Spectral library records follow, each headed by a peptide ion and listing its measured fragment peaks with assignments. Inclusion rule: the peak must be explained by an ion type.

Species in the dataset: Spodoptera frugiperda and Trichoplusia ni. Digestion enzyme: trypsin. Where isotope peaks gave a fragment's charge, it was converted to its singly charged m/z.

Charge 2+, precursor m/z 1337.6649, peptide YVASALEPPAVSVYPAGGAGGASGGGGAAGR
* 136.0754:0.071 imm(Y)
* 169.0969:0.032 internal PA
* 175.1191:0.041 y1
* 212.1026:0.055 internal ASA-H2O
* 230.1131:0.029 internal ASA
* 232.1405:0.028 y2
* 235.1438:0.073 a2
* 243.1335:0.042 internal LE
* 263.1386:0.112 b2
* 266.1495:0.127 internal PPA
* 268.1655:0.028 internal PAV
* 272.1601:0.039 internal SAL
* 334.1752:0.060 b3
* 343.1978:0.044 internal ASAL
* 365.2179:0.242 internal PPAV
* 403.1972:0.074 b4-H2O
* 421.2076:0.031 b4
* 452.2498:0.089 internal PPAVS
* 474.2348:0.059 b5-H2O
* 488.2549:0.033 y6
* 492.2455:0.056 b5
* 551.3188:0.080 internal PPAVSV
* 587.3183:0.027 b6-H2O
* 602.3018:0.032 y8
* 605.3307:0.038 b6
* 689.3380:0.065 y9
* 874.4117:0.061 y12
* 945.4504:0.027 y13
* 1002.4656:0.044 y14
* 1059.4880:0.093 y15
* 1130.5256:0.034 y16
* 1209.5623:0.048 y17-H2O
* 1227.5803:0.768 y17
* 1390.6444:0.335 y18
* 1489.7148:0.073 y19
* 1576.7438:0.302 y20
* 1675.8134:0.077 y21
* 1746.8601:0.037 y22
* 1843.9008:0.111 y23
* 1923.9406:0.042 y24-NH3
* 1940.9572:1.000 y24
* 2069.9922:0.047 y25
Reliability: 99%

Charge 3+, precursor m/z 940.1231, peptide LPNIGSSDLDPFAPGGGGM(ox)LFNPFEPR
* 120.0810:0.221 imm(F)
* 155.0810:0.068 internal PG
* 175.1190:0.212 y1
* 211.1433:0.057 b2
* 212.1028:0.167 internal PN
* 217.1335:0.176 internal PF-CO
* 245.1288:0.152 internal PF
* 255.1446:0.076 y2-NH3
* 269.1240:0.071 internal PGGG
* 272.1715:1.000 y2
* 316.1644:0.117 internal PFA
* 325.1859:0.161 b3
* 326.1439:0.059 internal PGGGG
* 360.1537:0.058 internal DPF
* 401.2119:0.062 y3
* 410.2754:0.055 a4
* 438.2690:0.057 b4
* 473.1821:0.076 internal PGGGGM(ox)
* 488.2135:0.064 internal NPFE
* 645.3355:0.514 y5
* 759.3782:0.312 y6
* 784.3812:0.174 b8
* 897.4635:0.063 b9
* 906.4487:0.296 y7
* 995.4711:0.069 b10-NH3
* 1012.4926:0.542 b10
* 1019.5222:0.165 y8
* 1109.5421:0.114 b11
* 1330.6581:0.067 y13-CH4SO
* 1427.7097:0.625 y14-CH4SO
* 1491.7006:0.394 y14
Reliability: 99%

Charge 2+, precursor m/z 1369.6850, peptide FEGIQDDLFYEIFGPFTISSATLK
* 120.0808:0.344 imm(F)
* 136.0755:0.067 imm(Y)
* 143.1180:0.109 internal GI-CO
* 171.1129:0.072 internal GI
* 244.0924:0.135 internal QD
* 249.1247:0.110 a2
* 277.1186:0.496 b2
* 299.1721:0.137 internal GIQ
* 300.1539:0.067 internal EGI
* 334.1402:0.878 b3
* 344.1466:0.099 internal DDL
* 359.1204:0.306 internal QDD
* 361.2450:0.120 y3
* 406.1976:0.073 internal YEI
* 414.2005:0.095 internal GIQD
* 419.2305:0.163 a4
* 432.2833:0.088 y4
* 447.2211:0.076 b4
* 472.2074:0.161 internal IQDD
* 491.2108:0.078 internal DDLF
* 519.3148:0.334 y5
* 606.3469:0.762 y6
* 719.4374:0.219 y7
* 820.4781:0.119 y8
* 1064.5923:0.274 y10
* 1121.6201:0.967 y11
* 1268.6896:1.000 y12
* 1381.7666:0.101 y13
* 1510.8053:0.138 y14
Reliability: 99%

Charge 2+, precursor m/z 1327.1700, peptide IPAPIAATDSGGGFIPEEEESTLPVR
* 141.1021:0.042 internal PA-CO
* 169.0973:0.148 internal PA
* 175.1193:0.083 y1
* 183.1493:0.329 a2
* 211.1441:0.243 b2
* 264.1708:0.069 b3-H2O
* 266.1487:0.077 internal PAP
* 282.1811:0.367 b3
* 351.2399:0.078 a4
* 353.2168:0.216 internal APIA
* 371.2405:0.185 y3
* 379.2339:0.215 b4
* 450.2725:0.133 internal PAPIA
* 454.2646:0.039 internal PIAAT
* 464.3235:0.121 a5
* 484.3250:0.045 y4
* 492.3170:0.099 b5
* 521.3085:0.121 internal PAPIAA
* 535.3619:0.020 a6
* 563.3534:0.056 b6
* 569.2919:0.050 internal PIAATD
* 585.3716:0.018 y5
* 634.3904:0.031 b7
* 672.4022:0.085 y6
* 801.4463:0.070 y7
* 850.4583:0.020 b9
* 930.4836:0.061 y8
* 1059.5312:0.068 y9
* 1255.6359:0.020 b14
* 1267.6165:0.028 y11-H2O
* 1285.6289:1.000 y11
* 1398.7214:0.077 y12
* 1545.7719:0.034 y13
* 1602.8002:0.057 y14
* 1659.8253:0.110 y15
* 1716.8530:0.088 y16
* 1803.8625:0.261 y17
* 1918.9252:0.076 y18
* 2019.9513:0.203 y19
* 2090.9976:0.170 y20
* 2162.0320:0.139 y21
* 2372.1646:0.017 y23
Reliability: 99%

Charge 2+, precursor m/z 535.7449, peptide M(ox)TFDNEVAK
* 120.0809:0.535 imm(F)
* 129.1022:1.000 y1-H2O
* 130.0862:0.404 y1-NH3
* 147.1126:0.655 y1
* 185.0917:0.135 b2-CH4SO
* 200.1391:0.214 y2-H2O
* 201.1231:0.102 y2-NH3
* 218.1496:0.508 y2
* 221.0949:0.242 a2
* 249.0913:0.215 b2
* 317.2178:0.269 y3
* 343.1612:0.105 internal NEV
* 359.1185:0.244 internal DNE
* 446.2646:0.065 y4
* 458.1864:0.077 internal DNEV
* 506.1865:0.156 internal FDNE
* 560.3055:0.261 y5
* 675.3292:0.518 y6
* 822.3987:0.499 y7
* 923.4445:0.084 y8
Reliability: 99%

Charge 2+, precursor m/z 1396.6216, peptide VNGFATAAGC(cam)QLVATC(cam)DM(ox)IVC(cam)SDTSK
* 120.0807:0.211 imm(F)
* 129.1024:0.099 y1-H2O
* 147.1126:0.108 y1
* 173.0920:0.072 internal AT
* 214.1181:0.145 b2
* 226.1182:0.133 internal ATA-H2O
* 234.1444:0.144 y2
* 244.1293:0.074 internal ATA
* 271.1396:0.257 b3
* 276.1340:0.084 internal GFA
* 289.0959:0.106 internal C(cam)Q
* 319.1396:0.270 internal NGF
* 335.1918:0.288 y3
* 346.1160:0.070 internal GC(cam)Q
* 373.1890:0.193 internal IVC(cam)
* 450.2187:0.182 y4
* 459.2021:0.079 internal GC(cam)QL
* 501.2486:0.104 internal C(cam)QLV
* 537.2510:0.386 y5
* 643.3235:0.123 b7-H2O
* 644.3036:0.110 b7-NH3
* 679.2640:0.136 y6-H2O
* 697.2786:1.000 y6
* 796.3484:0.650 y7
* 909.4333:0.165 y8
* 992.4724:0.245 y9-CH4SO
* 1056.4653:0.143 y9
* 1267.5294:0.144 y11-CH4SO
* 1368.5737:0.324 y12-CH4SO
* 1432.5667:0.229 y12
* 1439.6123:0.572 y13-CH4SO
* 1503.6108:0.512 y13
* 1538.6699:0.246 y14-CH4SO
* 1602.6823:0.166 y14
* 1996.8785:0.127 b19
Reliability: 98%